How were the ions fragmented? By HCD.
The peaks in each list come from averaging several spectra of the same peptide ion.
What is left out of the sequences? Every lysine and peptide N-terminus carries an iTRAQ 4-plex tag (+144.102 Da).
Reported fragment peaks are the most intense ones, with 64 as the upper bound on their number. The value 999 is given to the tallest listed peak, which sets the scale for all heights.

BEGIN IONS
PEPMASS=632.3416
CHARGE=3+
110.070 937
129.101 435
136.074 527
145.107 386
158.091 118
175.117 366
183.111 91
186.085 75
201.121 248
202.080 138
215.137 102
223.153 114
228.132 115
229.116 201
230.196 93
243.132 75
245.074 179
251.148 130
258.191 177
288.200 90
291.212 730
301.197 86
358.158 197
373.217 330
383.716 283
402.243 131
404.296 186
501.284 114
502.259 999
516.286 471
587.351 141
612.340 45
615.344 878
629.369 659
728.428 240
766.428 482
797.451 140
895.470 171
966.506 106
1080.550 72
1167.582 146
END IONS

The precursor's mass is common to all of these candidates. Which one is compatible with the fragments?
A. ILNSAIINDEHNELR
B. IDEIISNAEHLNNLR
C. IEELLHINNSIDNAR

The answer is IDEIISNAEHLNNLR, option B. Matched b and y ions stand at 3 for A, 16 for B and 4 for C.

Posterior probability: 99%
Identified fragments: 110.070 imm H, 145.107 cleaved tag, 158.091 y1-NH3+, 175.117 y1+, 183.111 int IS-H2O, 186.085 int NA, 201.121 int IS, 202.080 int SN, 215.137 int EI-CO, 223.153 int HL-CO, 228.132 int LN, 230.196 a1+, 243.132 int EI, 245.074 int DE, 251.148 int HL, 258.191 b1+, 288.200 y2+, 358.158 int DEI, 373.217 b2+, 383.716 y6++, 402.243 y3+, 502.259 b3+, 516.286 y4+, 587.351 a4+, 612.340 y5-NH3+, 615.344 b4+, 629.369 y5+, 728.428 b5+, 766.428 y6+, 797.451 b6-H2O+, 895.470 y7+, 966.506 y8+, 1080.550 y9+, 1167.582 y10+